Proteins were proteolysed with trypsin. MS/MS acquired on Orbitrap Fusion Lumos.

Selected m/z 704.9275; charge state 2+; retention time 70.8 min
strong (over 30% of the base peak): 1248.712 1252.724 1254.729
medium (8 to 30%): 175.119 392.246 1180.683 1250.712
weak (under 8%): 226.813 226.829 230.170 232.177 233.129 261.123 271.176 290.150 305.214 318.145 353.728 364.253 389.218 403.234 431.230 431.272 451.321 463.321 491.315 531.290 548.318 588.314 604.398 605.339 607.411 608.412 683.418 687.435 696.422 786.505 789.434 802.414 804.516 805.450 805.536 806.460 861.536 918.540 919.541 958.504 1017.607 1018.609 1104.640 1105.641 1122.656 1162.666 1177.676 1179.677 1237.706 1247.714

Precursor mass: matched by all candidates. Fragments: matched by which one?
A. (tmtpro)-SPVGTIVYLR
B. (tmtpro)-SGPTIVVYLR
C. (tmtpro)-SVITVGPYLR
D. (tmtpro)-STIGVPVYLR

The answer is C, (tmtpro)-SVITVGPYLR. Matched b and y ion counts: 3 for A, 3 for B, 12 for C and 3 for D.

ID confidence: 99%
Fragment ions: y1 = 175.119, y4 = 548.318, y5 = 605.339, y7 = 805.450, y7 2+ = 403.234, y8 = 918.540, y9 = 1017.607, b1 = 392.246, b2 = 491.315, b3 = 604.398, b5 = 804.516, b6 = 861.536, y2-NH3 = 271.176, y4-NH3 = 531.290, y5-NH3 = 588.314, b4-H2O = 687.435, b5-H2O = 786.505, a1 = 364.253, a2 = 463.321, whole tag = 305.214